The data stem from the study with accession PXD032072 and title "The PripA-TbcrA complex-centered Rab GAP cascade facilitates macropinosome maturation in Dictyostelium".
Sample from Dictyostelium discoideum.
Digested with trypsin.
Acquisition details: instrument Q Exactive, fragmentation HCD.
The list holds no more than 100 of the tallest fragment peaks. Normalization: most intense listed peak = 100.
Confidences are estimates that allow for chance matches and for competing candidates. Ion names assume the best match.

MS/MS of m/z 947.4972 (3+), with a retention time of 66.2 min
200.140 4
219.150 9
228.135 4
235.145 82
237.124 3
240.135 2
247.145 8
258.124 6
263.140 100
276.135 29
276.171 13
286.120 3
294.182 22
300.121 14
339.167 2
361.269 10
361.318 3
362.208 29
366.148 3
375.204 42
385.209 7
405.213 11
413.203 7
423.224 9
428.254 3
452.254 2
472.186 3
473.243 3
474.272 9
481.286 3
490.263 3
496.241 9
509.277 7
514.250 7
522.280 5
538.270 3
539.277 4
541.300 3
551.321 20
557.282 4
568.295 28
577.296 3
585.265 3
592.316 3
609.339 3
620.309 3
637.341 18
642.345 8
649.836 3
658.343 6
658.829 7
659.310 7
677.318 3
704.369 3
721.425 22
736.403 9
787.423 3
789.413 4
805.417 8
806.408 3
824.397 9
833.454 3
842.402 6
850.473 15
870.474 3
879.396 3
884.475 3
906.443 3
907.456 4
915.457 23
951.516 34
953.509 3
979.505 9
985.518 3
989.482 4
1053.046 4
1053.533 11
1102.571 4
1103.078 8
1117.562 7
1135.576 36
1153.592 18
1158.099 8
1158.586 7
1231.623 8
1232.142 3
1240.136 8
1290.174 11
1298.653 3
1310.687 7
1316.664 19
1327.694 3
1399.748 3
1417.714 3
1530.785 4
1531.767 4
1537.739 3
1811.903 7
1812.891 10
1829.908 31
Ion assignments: y2 +FK = 294.182, y3 +E = 423.224, y4 +K = 551.321, y6 +GL = 721.425, y7 +E = 850.473, y8 +T = 951.516, y9 +W(+15.99) = 1153.592, y9^2+ = 577.296, y10 +Y = 1316.664, y10^2+ = 658.829, y11 +T = 1417.714, y12 +L = 1530.785, y15 +PSD = 1829.908, y15^2+ = 915.457, y16^2+ +K = 979.505, y17^2+ +F = 1053.046, y18^2+ +V = 1102.571, y20^2+ +FQ = 1240.136, b2 +VY = 263.140, b3 +V = 362.208, b4 +F = 509.277, b5 +Q = 637.341, b6 +V = 736.403, b11 = 1310.687, y2-H2O = 276.171, y3-H2O = 405.213, y7-NH3 = 833.454, y9-H2O = 1135.576, y9-H2O^2+ = 568.295, y10-H2O = 1298.653, y10-H2O^2+ = 649.836, y15-H2O = 1811.903, y15-NH3 = 1812.891, y15-H2O^2+ = 906.443, y19-NH3^2+ = 1158.099, y20-NH3^2+ = 1231.623, b5-NH3 = 620.309, a2 = 235.145, a4 = 481.286, a5 = 609.339, internal QV-CO = 200.140, internal VF-CO = 219.150, internal QV = 228.135, internal VF = 247.145, internal FQ = 276.135, internal PSD = 300.121, internal YW(+15.99) = 366.148, internal VFQ = 375.204, internal PSDL = 413.203, internal EGLK = 428.254, internal VFQV = 474.272, internal PSDLT = 514.250, internal YVFQ = 538.270, internal PSDLTY = 677.318, y18^2+ M+1 = 1103.078
Possible peptides:
- VYVFQVFKPSDLTYW(+15.99)TEGLKEFK: 0.90
Mods: oxidation on W15
Chemical formula: C138H198N28O37
Calculated monoisotopic mass: 2839.4473 Da
Mass error: +7.9 ppm
Bonds covered: 17 of 22
Observed mass: 2839.470 Da
Residues the ladder does not order: V1-Y2, P9-D11, G18-L19, F22-K23